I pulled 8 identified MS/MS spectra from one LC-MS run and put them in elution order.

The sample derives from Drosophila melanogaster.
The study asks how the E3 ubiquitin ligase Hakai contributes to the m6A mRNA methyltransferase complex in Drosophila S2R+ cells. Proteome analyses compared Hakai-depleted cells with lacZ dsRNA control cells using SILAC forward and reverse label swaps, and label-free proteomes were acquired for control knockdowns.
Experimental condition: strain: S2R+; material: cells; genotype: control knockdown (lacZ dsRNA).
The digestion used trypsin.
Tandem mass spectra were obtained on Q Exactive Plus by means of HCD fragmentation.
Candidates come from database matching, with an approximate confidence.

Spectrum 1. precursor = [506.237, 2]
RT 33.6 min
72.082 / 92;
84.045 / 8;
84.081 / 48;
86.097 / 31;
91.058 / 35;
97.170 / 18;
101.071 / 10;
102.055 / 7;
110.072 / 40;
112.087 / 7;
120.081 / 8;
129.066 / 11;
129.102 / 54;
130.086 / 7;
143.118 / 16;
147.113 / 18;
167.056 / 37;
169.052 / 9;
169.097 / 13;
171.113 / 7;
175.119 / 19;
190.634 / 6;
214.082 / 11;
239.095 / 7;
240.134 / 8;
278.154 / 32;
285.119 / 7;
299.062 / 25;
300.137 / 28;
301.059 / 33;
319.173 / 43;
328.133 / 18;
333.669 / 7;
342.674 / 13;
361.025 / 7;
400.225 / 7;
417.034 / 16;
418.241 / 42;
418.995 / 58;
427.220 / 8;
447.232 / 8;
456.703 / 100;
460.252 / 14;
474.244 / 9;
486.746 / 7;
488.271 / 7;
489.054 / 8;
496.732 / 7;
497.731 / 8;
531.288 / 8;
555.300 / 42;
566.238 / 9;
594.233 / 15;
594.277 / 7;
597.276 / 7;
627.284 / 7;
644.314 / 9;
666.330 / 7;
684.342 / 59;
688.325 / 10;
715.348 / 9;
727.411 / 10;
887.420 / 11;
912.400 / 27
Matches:
- VC(nem)EHVGSR - confident, 99%
Matched intensity: 48%
Bond coverage: 6 of 7
Source protein: Brahma associated protein 155 kDa (mor, Q9VF03)
Neutral mass: 1010.459 Da
Peaks accounted for: 456.703 (y7++); 72.082 (imm(V)); 684.342 (y6); 319.173 (y3); 555.300 (y5); 418.241 (y4); 110.072 (imm(H)); 278.154 (y5++); 300.137 (a2); 912.400 (y7); 175.119 (y1); 328.133 (b2); 594.233 (b4); 342.674 (y6++); 566.238 (a4); 84.045 (imm(E-H2O)); 102.055 (imm(E)); 112.087 (imm(R-NH3)); 333.669 (y6-H2O++); 666.330 (y6-H2O)
Apparently also in the isolation window: KTANDSAAGAVAPTSR (3+, m/z 506.26): 460.252 (y4); 531.288 (y5); 688.325 (b7); 887.420 (b10)

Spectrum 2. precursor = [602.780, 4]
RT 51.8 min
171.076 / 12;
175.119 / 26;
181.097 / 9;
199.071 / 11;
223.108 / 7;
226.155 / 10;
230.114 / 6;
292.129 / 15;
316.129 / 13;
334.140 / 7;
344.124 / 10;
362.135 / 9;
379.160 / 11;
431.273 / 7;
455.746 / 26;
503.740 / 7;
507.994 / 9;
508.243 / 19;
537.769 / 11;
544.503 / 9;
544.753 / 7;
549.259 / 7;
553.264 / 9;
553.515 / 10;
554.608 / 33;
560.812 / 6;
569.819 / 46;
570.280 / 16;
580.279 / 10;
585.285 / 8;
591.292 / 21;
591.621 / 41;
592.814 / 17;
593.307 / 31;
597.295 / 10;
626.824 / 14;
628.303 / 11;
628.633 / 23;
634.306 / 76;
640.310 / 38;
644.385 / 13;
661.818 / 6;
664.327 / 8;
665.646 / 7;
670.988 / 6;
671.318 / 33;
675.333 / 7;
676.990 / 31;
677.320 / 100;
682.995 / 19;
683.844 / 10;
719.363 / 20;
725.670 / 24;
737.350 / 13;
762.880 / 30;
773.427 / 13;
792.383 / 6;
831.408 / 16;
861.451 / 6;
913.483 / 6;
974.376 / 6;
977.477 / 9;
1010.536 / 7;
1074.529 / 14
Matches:
- (pyro)-QSYQEQHSANINDHENVQKR - confident, 99%
Matched intensity: 36%
Bond coverage: 15 of 19
Neutral mass: 2407.091 Da
Peaks accounted for: 640.310 (y16+++); 554.608 (y14+++); 762.880 (y13++); 455.746 (y7++); 175.119 (y1); 719.363 (y12++); 682.995 (y17+++); 831.408 (y14++); 570.280 (y9++); 626.824 (y10++); 737.350 (y18+++); 644.385 (y5); 773.427 (y6); 171.076 (a2); 379.160 (internal-SYQ); 199.071 (b2); 597.295 (y15+++); 344.124 (b3-H2O); 683.844 (y11++); 553.515 (y18++++ isotope); 362.135 (b3); 553.264 (y18++++); 334.140 (a3); 431.273 (y3); 675.333 (y11-NH3++)

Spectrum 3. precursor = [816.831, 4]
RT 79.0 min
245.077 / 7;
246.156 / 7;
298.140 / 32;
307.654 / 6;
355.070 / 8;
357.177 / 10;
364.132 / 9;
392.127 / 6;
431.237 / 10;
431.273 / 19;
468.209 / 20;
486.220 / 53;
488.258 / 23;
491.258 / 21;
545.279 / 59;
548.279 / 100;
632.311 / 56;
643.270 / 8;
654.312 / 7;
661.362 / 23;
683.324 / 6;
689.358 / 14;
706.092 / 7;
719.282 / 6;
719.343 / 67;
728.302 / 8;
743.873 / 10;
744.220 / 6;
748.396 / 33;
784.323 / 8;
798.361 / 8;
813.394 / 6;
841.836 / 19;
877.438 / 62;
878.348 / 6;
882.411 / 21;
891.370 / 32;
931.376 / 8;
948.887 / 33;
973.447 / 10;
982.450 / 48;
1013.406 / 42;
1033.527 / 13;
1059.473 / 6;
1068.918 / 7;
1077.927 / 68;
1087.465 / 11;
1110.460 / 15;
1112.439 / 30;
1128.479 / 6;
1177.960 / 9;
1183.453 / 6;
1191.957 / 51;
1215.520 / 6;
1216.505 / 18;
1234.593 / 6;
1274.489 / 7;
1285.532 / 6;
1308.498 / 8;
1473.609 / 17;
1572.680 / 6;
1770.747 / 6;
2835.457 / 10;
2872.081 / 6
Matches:
- RYYGSGGEQSEHSEDVDEEC(nem)YSSGGGGAAR - fairly confident, 90%
Matched intensity: 44%
Bond coverage: 13 of 29
Source protein: LP18708p (nocte, Q9W2U7)
Neutral mass: 3263.295 Da
Peaks accounted for: 1077.927 (b19++); 719.343 (y9); 545.279 (y7); 632.311 (y8); 1191.957 (b20++); 1013.406 (b18++); 948.887 (b17++); 891.370 (b16++); 488.258 (y6); 882.411 (y10); 841.836 (b15++); 1110.460 (y11); 431.237 (y5); 364.132 (internal-C(nem)Y-CO); 784.323 (b14++); 1308.498 (b22-NH3++); 246.156 (y2); 1068.918 (b19-H2O++); 245.077 (internal-ED); 392.127 (internal-C(nem)Y); 1183.453 (b20-NH3++); 307.654 (y8-H2O++)

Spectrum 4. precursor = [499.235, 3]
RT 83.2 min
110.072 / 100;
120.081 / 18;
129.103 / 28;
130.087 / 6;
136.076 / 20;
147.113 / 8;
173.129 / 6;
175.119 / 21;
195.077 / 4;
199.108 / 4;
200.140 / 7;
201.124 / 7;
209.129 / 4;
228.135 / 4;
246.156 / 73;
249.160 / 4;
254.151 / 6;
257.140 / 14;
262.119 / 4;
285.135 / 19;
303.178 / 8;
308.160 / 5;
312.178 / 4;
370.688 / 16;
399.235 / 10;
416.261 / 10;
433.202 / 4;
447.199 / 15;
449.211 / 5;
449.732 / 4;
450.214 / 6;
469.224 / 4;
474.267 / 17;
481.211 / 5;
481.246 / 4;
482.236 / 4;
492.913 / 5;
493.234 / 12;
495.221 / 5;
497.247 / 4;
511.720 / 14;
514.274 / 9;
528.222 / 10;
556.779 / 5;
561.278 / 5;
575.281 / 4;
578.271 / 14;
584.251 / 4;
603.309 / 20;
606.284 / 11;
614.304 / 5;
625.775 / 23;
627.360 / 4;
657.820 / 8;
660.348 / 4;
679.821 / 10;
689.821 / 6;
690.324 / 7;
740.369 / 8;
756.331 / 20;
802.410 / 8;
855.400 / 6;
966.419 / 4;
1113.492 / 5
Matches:
- HFNELDHELDAR - confident, 99%
Matched intensity: 61%
Bond coverage: 9 of 11
Neutral mass: 1494.683 Da
Peaks accounted for: 110.072 (imm(H)); 246.156 (y2); 625.775 (b10++); 175.119 (y1); 603.309 (y5); 756.331 (b6); 285.135 (b2); 120.081 (imm(F)); 474.267 (y4); 370.688 (y6++); 447.199 (b7++); 257.140 (a2); 511.720 (b8++); 493.234 (precursor-H2O+++); 606.284 (y10++); 528.222 (b4); 679.821 (y11++); 740.369 (y6); 855.400 (y7); 495.221 (internal-ELDH); 262.119 (internal-FN)

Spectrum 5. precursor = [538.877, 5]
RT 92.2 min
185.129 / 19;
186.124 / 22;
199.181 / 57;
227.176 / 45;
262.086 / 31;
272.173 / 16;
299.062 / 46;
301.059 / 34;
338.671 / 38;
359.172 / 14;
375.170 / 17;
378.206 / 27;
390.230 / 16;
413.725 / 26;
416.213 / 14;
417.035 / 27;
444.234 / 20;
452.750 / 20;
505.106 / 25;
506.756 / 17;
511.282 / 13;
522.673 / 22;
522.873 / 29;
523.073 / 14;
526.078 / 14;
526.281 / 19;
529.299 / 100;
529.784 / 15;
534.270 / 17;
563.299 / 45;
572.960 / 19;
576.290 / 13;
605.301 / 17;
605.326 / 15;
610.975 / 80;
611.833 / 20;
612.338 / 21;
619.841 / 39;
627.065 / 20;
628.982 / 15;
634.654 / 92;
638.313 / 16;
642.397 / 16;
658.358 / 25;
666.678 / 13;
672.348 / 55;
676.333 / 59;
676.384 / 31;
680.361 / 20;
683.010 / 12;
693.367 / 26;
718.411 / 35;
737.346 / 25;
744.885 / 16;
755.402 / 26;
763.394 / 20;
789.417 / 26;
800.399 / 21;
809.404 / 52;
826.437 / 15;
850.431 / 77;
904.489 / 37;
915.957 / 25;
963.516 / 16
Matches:
- KSAELM(ox)LANVEEHAKEDHLERPK - confident, 99%
Matched intensity: 45%
Bond coverage: 12 of 22
Neutral mass: 2689.349 Da
Peaks accounted for: 529.299 (b5); 634.654 (y16+++); 610.975 (y15+++); 850.431 (y14-NH3++); 676.333 (b6); 672.348 (y17+++); 809.404 (y13++); 338.671 (b6++); 789.417 (b7); 915.957 (y15++); 800.399 (y13-H2O++); 612.338 (b6-CH4SO); 611.833 (y10++); 680.361 (y11++); 526.281 (precursor-CH4SO^5 isotope); 572.960 (y14+++); 185.129 (internal-LA); 642.397 (y5); 744.885 (y12++); 390.230 (y6++); 416.213 (b4); 526.078 (precursor-CH4SO^5)

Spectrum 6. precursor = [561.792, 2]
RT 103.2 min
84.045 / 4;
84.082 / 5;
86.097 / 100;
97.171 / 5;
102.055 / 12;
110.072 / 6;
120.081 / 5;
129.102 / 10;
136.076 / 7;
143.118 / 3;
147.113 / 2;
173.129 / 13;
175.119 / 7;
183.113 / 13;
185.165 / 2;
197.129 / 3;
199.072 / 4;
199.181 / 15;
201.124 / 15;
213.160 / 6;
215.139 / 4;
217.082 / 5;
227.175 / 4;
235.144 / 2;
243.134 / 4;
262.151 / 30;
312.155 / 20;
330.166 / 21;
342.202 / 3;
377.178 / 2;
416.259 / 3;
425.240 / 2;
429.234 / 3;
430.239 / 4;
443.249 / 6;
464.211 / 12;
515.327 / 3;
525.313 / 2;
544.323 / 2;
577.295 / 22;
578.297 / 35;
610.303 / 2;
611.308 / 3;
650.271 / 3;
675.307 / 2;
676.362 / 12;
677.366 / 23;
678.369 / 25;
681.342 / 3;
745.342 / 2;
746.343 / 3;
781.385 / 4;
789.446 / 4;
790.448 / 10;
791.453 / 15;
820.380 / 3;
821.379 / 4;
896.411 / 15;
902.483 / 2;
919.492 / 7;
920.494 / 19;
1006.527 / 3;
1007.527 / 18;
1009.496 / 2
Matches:
- LLDSYDLQR - confident, 99%
Matched intensity: 28%
Bond coverage: 6 of 8
Source protein: Spectrin alpha chain (alpha-Spec, P13395)
Neutral mass: 1121.569 Da
Peaks accounted for: 86.097 (imm(L/I)); 896.411 (y7); 199.181 (a2); 136.076 (imm(Y)); 175.119 (y1); 781.385 (y6); 227.175 (b2); 84.045 (imm(Q-NH3)); 429.234 (b4); 416.259 (y3); 342.202 (b3); 1009.496 (y8)

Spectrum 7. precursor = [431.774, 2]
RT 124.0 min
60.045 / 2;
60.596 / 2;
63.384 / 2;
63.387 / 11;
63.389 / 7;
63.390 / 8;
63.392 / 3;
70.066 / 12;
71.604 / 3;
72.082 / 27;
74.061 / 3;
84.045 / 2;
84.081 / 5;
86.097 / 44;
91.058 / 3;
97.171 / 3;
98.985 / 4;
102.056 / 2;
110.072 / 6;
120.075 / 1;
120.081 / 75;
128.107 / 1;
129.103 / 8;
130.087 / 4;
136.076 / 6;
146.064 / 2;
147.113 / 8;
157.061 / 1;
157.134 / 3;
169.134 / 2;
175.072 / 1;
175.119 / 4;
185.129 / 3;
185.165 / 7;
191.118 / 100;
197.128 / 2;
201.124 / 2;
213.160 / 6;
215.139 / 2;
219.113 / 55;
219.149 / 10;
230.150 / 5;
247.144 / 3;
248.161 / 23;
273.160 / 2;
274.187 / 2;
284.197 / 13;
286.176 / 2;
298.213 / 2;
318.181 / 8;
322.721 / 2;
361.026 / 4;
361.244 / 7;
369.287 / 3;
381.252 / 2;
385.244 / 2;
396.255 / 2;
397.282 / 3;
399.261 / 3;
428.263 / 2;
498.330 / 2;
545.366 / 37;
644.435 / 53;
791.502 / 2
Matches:
- AFVIAITK - confident, 99%
Matched intensity: 83%
Bond coverage: 6 of 7
Neutral mass: 861.533 Da
Peaks accounted for: 191.118 (a2); 120.081 (imm(F)); 219.113 (b2); 644.435 (y6); 86.097 (imm(L/I)); 545.366 (y5); 72.082 (imm(V)); 248.161 (y2); 284.197 (internal-VIA); 219.149 (internal-FV-CO); 147.113 (y1); 318.181 (b3); 129.103 (y1-H2O); 185.165 (internal-VI-CO); 361.244 (y3); 213.160 (internal-VI); 84.081 (imm(K-NH3)); 230.150 (y2-H2O); 130.087 (y1-NH3); 247.144 (internal-FV); 185.129 (internal-IA); 399.261 (internal-IAIT); 397.282 (internal-VIAI); 74.061 (imm(T)); 157.134 (internal-IA-CO); 791.502 (y7); 215.139 (internal-IT); 197.128 (internal-IT-H2O); 286.176 (internal-AIT); 396.255 (y7++); 322.721 (y6++); 298.213 (internal-IAI)

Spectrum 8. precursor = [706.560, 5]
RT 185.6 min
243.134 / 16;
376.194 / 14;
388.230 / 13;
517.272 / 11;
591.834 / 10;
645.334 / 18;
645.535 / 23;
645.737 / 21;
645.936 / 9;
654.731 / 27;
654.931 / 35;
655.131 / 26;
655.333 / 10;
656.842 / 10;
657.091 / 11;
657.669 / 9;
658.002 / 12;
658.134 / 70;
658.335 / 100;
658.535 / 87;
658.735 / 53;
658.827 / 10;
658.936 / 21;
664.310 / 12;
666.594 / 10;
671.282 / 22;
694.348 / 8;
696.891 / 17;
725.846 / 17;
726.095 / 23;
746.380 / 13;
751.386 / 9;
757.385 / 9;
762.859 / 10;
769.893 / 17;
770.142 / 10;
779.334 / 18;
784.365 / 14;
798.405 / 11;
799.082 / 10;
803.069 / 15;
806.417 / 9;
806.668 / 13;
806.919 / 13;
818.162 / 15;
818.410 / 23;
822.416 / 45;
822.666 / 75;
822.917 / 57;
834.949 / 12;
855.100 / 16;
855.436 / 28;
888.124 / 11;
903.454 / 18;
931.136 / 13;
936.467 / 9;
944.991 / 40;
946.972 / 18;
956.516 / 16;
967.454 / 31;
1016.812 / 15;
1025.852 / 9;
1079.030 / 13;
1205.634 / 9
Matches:
- ELPNGNLEVGVHIADVSHFIRPGNALDM(ox)EAAAR - fairly confident, 90%
Matched intensity: 40%
Bond coverage: 16 of 32
Source protein: Exosome complex exonuclease RRP44 (Dis3-RA, I1WYH0)
Neutral mass: 3527.764 Da
Peaks accounted for: 658.335 (y31^5 isotope); 658.535 (y31^5 2nd isotope); 658.134 (y31^5); 658.735 (y31^5 3rd isotope); 855.436 (y24+++ isotope); 779.334 (y7); 243.134 (b2); 855.100 (y24+++); 803.069 (y22+++); 388.230 (y4); 1079.030 (y20++); 931.136 (y26+++); 658.002 (y18+++ isotope); 664.310 (y6); 888.124 (y25+++); 517.272 (y5); 799.082 (b22+++); 757.385 (y21+++); 936.467 (y17++); 657.669 (y18+++); 1025.852 (y29+++); 694.348 (y13++)